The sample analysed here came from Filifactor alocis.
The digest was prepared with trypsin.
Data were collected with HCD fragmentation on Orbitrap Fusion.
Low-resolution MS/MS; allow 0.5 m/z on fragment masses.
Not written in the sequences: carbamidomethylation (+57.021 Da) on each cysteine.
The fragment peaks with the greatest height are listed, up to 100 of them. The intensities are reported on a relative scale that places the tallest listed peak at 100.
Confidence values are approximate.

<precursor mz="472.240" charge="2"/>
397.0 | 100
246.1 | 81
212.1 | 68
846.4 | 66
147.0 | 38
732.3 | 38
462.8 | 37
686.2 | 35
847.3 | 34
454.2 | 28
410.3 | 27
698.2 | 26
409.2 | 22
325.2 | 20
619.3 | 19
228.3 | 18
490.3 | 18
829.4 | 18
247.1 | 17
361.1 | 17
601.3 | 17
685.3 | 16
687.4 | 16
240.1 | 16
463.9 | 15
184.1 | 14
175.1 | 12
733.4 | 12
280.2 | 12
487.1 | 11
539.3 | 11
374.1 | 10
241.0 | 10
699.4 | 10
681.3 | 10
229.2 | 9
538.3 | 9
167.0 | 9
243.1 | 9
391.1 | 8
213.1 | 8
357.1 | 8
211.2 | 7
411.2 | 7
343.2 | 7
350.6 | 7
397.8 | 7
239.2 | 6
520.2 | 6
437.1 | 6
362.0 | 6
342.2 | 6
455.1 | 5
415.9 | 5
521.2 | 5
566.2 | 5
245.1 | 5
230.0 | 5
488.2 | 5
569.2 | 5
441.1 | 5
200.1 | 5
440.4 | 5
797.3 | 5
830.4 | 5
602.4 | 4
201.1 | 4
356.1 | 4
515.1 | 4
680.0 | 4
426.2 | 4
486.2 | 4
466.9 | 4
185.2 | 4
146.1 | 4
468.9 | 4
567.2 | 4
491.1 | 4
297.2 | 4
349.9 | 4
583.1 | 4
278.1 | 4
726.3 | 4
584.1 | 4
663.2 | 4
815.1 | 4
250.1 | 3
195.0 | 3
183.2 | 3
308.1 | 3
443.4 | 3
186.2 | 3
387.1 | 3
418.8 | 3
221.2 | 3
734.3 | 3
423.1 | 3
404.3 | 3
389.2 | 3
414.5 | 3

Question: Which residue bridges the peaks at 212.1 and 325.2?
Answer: The gap amounts to 113.1; the matching residue is leucine or isoleucine (L/I) at residue mass 113.1.

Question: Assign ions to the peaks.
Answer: y2 at 246.1; b2 at 212.1; y7 at 846.4; y1 at 147.0; y6 at 732.3; prec-H2O 2+ at 462.8; y7 isotope at 847.3; b4 at 454.2; b6 at 698.2; b3 at 325.2; y5 at 619.3; y4 at 490.3; y3 at 361.1; y5-H2O at 601.3; a2 at 184.1; y6 isotope at 733.4; b6 isotope at 699.4; b6-NH3 at 681.3; b4-NH3 at 437.1; y3 isotope at 362.0; b4 isotope at 455.1; b5-NH3 at 566.2; b7 at 797.3; y5-H2O isotope at 602.4; y4 isotope at 491.1; b2-NH3 at 195.0; b3-NH3 at 308.1

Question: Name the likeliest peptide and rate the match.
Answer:
- PNLEEDVK (prob. 99%)

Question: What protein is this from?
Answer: Small ribosomal subunit protein bS6 (rpsF, D6GT01), residues 12 to 19.

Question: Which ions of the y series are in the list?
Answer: y1, y2, y3, y4, y5, y6 and y7.

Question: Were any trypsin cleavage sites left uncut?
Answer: No, none.